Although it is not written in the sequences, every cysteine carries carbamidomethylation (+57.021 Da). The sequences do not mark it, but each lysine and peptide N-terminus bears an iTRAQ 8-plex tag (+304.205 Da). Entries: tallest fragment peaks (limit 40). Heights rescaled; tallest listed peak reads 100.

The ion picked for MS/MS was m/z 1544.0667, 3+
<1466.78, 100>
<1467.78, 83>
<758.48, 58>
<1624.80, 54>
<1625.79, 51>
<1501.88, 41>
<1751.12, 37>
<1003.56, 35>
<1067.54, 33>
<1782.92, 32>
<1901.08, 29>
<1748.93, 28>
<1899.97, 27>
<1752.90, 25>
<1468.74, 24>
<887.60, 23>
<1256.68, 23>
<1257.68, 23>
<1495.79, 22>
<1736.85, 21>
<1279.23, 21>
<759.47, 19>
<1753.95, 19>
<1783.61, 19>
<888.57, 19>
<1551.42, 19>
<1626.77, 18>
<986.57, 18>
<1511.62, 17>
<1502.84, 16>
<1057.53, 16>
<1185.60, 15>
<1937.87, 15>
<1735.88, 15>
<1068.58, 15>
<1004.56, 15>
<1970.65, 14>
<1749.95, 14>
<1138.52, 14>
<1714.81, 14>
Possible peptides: {"EM[+15.9949]QENDASM[+15.9949]QNVVFDYLHATAFQGTPLAQAVEGPSENVR": "90%"}
Elemental formula: C191[13C]7H305N54[15N]O69S2
Theoretical neutral mass: 4629.1695 Da
Precursor mass error: +1.9 ppm
Share of listed intensity explained: 60%
Bonds covered: 12 of 38
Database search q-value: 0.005
Protein: Cytochrome b-c1 complex subunit 1, mitochondrial (Uqcrc1, Q68FY0)
Position in protein: 171-209
Neutral mass: 4629.178 Da
Residues the ladder does not order: E1-D6, S8-A21, G24-T25, P26-L27, G33-R39
Assignments: 1466.78 y14, 1467.78 y14 isotope, 758.48 y7, 1624.80 y16, 1625.79 y16 isotope, 1067.54 b6, 1901.08 y18 isotope, 1899.97 y18, 1752.90 y17, 887.60 y8, 1256.68 y12, 1257.68 y12 isotope, 759.47 y7 isotope, 1753.95 y17 isotope, 986.57 y9, 1057.53 y10, 1185.60 y11, 1735.88 y17-NH3, 1068.58 b6 isotope, 1138.52 b7

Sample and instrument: Species of origin: Rattus rattus. Proteolysis was carried out with trypsin. For these measurements the instrument was LTQ Orbitrap Velos and fragmentation was done by CID. Fragment m/z values are accurate only to about 0.5.